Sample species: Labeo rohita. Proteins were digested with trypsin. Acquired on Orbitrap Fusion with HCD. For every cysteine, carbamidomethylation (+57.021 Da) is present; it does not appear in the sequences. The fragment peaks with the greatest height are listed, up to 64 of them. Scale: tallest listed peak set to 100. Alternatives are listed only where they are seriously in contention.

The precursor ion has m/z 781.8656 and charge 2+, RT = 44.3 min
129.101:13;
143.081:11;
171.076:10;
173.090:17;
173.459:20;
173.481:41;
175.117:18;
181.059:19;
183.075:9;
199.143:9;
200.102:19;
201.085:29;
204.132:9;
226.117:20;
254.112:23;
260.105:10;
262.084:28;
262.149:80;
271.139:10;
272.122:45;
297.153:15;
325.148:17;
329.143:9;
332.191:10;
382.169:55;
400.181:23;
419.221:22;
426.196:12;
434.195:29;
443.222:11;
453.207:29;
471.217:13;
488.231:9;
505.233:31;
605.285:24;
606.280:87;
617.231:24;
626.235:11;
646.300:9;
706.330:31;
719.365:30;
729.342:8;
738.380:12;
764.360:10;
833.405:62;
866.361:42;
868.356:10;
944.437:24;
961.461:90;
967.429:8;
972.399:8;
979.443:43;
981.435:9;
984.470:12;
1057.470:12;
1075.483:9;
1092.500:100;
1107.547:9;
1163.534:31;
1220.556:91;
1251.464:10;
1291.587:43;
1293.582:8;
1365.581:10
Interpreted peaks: y1 at 175.117; y2 at 262.149; y4 at 434.195; y5 at 505.233; y6 at 606.280; y7 at 719.365; y8 at 833.405; y9 at 961.461; y10 at 1092.500; y11 at 1163.534; y12 at 1220.556; y13 at 1291.587; y13^2+ at 646.300; b2 at 201.085; b3 at 272.122; b5 at 400.181; b6 at 471.217; y9-17 at 944.437; y10-17 at 1075.483; b2-18 at 183.075; b3-18 at 254.112; b4-18 at 325.148; b5-18 at 382.169; b6-18 at 453.207; a2 at 173.090; a6 at 443.222; int. AA at 143.081; int. AAG at 200.102; int. MQ at 260.105; int. AAAG at 271.139
Best candidate: EAAAGAMQNITAGDSR
Match confidence: 0.99
Other candidates: none in contention
Theoretical neutral mass: 1561.7155 Da
Matched intensity: 66%
Bonds covered: 13 of 15
Neutral mass: 1561.717 Da
Order taken from the database: E1-A2, G13-D14